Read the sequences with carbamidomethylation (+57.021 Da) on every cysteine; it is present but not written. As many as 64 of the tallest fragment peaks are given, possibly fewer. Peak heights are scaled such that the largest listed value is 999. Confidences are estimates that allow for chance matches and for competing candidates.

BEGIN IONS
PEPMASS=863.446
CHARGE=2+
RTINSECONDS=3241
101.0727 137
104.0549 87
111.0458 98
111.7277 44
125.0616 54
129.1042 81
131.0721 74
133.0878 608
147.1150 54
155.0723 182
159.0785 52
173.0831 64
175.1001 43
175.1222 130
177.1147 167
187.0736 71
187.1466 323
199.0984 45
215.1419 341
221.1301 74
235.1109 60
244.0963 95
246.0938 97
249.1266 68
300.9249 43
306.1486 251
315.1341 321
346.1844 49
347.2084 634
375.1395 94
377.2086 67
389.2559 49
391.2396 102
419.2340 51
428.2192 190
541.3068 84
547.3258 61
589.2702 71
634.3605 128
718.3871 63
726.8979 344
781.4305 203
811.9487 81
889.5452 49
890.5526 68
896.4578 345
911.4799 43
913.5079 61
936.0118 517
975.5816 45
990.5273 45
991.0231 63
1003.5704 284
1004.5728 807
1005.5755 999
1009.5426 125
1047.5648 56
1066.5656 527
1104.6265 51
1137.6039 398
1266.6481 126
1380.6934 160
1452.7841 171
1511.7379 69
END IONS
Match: TLMNEAGLDFSSATIR
Match confidence: fairly confident
Molecular formula: C73H120N20O26S
Matched intensity: 33%
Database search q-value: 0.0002
From protein: Heat-inducible transcription repressor HrcA (hrcA, A0A5F0N0W3)
Taxon: Carnobacterium divergens
Stretches of unproven order: T1-L2, S12-A13, T14-I15
What each peak is: 104.0549 imm(M), 175.1222 y1, 187.1466 a2, 215.1419 b2, 315.1341 internal NEA, 346.1844 b3, 375.1395 internal MNE, 389.2559 y3, 547.3258 y5, 589.2702 b5, 634.3605 y6, 781.4305 y7, 896.4578 y8, 1009.5426 y9, 1066.5656 y10, 1137.6039 y11, 1266.6481 y12, 1380.6934 y13, 1511.7379 y14

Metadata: Sample details: material: bacterial cells; medium: meat simulation medium; time: exponential growth phase. Proteins were subjected to digestion with trypsin. Acquisition details: instrument Q Exactive HF-X, fragmentation HCD.